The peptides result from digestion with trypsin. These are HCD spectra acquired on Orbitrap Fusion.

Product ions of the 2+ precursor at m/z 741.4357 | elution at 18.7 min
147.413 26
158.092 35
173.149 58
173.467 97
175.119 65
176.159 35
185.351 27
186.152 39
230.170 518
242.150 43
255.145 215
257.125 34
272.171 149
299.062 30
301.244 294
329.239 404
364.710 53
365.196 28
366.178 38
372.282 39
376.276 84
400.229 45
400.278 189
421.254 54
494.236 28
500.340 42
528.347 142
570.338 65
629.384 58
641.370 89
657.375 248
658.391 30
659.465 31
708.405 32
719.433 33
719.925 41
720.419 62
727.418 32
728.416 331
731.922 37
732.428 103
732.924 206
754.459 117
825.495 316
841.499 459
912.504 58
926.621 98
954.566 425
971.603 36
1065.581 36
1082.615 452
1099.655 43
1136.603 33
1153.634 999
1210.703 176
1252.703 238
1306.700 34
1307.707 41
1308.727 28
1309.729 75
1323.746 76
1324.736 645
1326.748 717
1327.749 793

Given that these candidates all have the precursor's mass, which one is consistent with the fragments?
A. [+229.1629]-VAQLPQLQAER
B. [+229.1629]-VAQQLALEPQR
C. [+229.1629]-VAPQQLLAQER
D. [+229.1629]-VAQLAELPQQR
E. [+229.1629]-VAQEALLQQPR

Candidate E, [+229.1629]-VAQEALLQQPR.

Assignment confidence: confident, 99%
Fragment ions: y(10) = 1153.634, tag ion = 230.170, b(6) = 841.499, b(1) = 329.239, b(5) = 728.416, y(7) = 825.495, a(1) = 301.244, b(4) = 657.375, y(2)-NH3 = 255.145, prec-NH3++ = 732.924, b(2) = 400.278, b(9) = 1210.703, y(2) = 272.171, y(6) = 754.459, prec-H2O++ = 732.428, y(5) = 641.370, y(1) = 175.119, a(4) = 629.384, y(3) = 400.229, internal LQ = 242.150, a(3) = 500.340, a(2) = 372.282, y(9)-NH3 = 1065.581, y(1)-NH3 = 158.092, internal QQ = 257.125, y(10)-NH3 = 1136.603